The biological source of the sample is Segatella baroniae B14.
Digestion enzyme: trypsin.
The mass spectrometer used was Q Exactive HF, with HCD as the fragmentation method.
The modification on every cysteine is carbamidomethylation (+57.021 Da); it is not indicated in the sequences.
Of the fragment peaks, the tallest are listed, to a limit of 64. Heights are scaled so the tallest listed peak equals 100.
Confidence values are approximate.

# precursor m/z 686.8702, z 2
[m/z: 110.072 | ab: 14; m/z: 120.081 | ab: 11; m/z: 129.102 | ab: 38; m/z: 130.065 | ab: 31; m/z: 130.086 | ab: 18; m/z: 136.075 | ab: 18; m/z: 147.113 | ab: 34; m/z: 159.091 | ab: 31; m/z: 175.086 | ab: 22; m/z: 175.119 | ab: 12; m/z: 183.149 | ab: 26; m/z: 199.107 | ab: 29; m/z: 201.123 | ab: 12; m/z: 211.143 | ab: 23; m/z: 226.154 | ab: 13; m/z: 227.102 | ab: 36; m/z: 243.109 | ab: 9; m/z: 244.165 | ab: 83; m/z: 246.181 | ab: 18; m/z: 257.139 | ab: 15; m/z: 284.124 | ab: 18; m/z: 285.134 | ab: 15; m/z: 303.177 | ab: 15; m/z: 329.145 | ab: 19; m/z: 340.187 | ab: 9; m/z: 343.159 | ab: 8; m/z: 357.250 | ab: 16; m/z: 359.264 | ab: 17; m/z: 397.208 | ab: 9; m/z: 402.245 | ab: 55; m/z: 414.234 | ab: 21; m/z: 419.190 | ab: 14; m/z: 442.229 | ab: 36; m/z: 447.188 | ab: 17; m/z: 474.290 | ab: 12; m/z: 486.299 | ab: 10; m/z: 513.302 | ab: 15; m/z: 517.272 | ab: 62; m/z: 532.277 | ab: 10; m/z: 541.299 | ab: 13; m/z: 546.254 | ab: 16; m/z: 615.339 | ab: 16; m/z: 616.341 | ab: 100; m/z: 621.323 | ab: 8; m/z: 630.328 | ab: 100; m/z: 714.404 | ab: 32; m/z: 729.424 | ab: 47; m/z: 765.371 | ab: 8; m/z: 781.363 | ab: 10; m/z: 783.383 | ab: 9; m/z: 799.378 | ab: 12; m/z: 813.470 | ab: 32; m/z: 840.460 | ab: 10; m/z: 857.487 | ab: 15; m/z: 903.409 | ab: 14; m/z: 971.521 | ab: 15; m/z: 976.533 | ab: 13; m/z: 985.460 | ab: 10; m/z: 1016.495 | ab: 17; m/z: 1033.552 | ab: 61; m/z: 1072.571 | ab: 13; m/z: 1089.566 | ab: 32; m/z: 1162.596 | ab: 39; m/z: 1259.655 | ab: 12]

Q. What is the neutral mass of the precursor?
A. Subtract 1.00728 from the m/z and multiply the result by 2: 1371.726 Da.

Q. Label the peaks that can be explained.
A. 147.113 = y1 +K, 244.165 = y2 +P, 357.250 = y3 +L, 486.299 = y4 +E, 615.339 = y5 +E, 714.404 = y6 +V, 813.470 = y7 +V, 976.533 = y8 +Y, 1033.552 = y9 +G, 1162.596 = y10 +E, 1259.655 = y11 +P, 630.328 = y11++, 211.143 = b2 +LP, 340.187 = b3 +E, 397.208 = b4 +G, 1016.495 = b9, 129.102 = y1-H2O, 130.086 = y1-NH3, 226.154 = y2-H2O, 621.323 = y11-H2O++, 183.149 = a2, 199.107 = int. PE-CO, 227.102 = int. PE, 284.124 = int. PEG, 447.188 = int. PEGY, 546.254 = int. PEGYV, 136.075 = imm(Y)

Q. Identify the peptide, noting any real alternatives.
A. LPEGYVVEELPK 99%

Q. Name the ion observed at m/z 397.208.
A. It is b4 at m/z 397.208: the first 4 residues (LPEG), charge 1+.